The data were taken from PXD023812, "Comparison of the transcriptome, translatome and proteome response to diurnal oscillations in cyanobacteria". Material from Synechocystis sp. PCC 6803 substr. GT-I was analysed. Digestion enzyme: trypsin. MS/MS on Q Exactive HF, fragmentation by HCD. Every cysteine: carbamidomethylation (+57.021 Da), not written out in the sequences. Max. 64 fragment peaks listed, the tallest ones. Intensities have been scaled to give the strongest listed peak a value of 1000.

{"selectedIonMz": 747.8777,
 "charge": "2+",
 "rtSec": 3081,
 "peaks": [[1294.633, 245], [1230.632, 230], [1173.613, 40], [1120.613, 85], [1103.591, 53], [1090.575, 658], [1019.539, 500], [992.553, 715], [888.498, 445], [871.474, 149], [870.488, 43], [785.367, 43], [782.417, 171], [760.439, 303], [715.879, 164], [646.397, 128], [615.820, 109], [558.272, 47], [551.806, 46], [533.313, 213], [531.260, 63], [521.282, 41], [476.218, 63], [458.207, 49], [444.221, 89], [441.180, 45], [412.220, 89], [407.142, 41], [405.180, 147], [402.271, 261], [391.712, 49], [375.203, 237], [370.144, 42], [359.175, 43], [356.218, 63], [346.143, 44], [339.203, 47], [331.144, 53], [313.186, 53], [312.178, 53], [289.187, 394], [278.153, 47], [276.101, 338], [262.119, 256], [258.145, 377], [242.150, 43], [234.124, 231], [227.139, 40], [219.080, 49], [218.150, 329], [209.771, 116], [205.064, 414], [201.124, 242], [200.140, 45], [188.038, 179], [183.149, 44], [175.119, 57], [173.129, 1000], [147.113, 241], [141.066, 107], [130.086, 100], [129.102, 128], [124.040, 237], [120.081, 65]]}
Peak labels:
| m/z | ion |
|---|---|
| 147.113 | y1 |
| 218.150 | y2 |
| 289.187 | y3 |
| 402.271 | y4 |
| 533.313 | y5 |
| 646.397 | y6 |
| 760.439 | y7 |
| 888.498 | y8 |
| 1019.539 | y9 |
| 1090.575 | y10 |
| 1294.633 | y12 |
| 201.124 | b2 |
| 258.145 | b3 |
| 405.180 | b4 |
| 476.218 | b5 |
| 129.102 | y1-H2O |
| 130.086 | y1-NH3 |
| 200.140 | y2-H2O |
| 871.474 | y8-NH3 |
| 1173.613 | y11-CH4SO |
| 1230.632 | y12-CH4SO |
| 412.220 | b5-CH4SO |
| 458.207 | b5-H2O |
| 785.367 | b8-CH4SO |
| 173.129 | a2 |
| 715.879 | precursor-CH4SO(2+) |
| 205.064 | GM(+15.99) internal |
| 219.080 | M(+15.99)A internal |
| 276.101 | GM(+15.99)A internal |
| 331.144 | AMQ internal |
| 359.175 | NLM internal |
| 407.142 | GM(+15.99)AM internal |
Proposed sequence: SIGM(+15.99)AMQNLMLAAK, 0.99
Modifications: oxidation on M4; Elemental formula: C62H111N17O19S3; Calculated monoisotopic mass: 1493.7404 Da; Error: +0.3 ppm; Share of listed intensity explained: 68%; Source protein: Protein DrgA (drgA, Q55233); Position in protein: 127-140; Protein's organism: Synechocystis sp.